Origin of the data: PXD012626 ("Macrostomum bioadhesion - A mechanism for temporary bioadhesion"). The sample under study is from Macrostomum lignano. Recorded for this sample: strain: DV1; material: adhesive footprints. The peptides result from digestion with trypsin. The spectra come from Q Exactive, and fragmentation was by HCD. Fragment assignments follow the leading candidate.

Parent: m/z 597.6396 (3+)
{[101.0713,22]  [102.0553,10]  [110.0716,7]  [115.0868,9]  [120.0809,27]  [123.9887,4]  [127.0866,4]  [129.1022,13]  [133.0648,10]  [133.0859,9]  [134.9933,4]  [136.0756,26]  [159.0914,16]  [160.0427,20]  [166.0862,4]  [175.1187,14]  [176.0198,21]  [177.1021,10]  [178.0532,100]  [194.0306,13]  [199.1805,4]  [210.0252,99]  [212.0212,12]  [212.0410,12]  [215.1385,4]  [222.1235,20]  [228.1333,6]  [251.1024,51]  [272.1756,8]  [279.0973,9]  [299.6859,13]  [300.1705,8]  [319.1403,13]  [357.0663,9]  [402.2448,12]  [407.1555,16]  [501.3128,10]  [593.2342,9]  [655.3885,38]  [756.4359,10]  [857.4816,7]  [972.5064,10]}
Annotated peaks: 101.07 = Imm-Q | 136.08 = Imm-Y | 159.09 = Imm-W | 175.12 = y1 | 251.10 = a2 | 279.10 = b2 | 299.69 = y5^2 | 402.24 = y3 | 407.16 = b3 | 501.31 = y4 | 593.23 = b4 | 655.39 = y6 | 756.44 = y7 | 857.48 = y8 | 972.51 = y9
Sequence: DYQWLIDTTGPVNIR - confident
Modified residues: none; Molecular formula: C81H123N21O25; Mass error: -1.6 ppm; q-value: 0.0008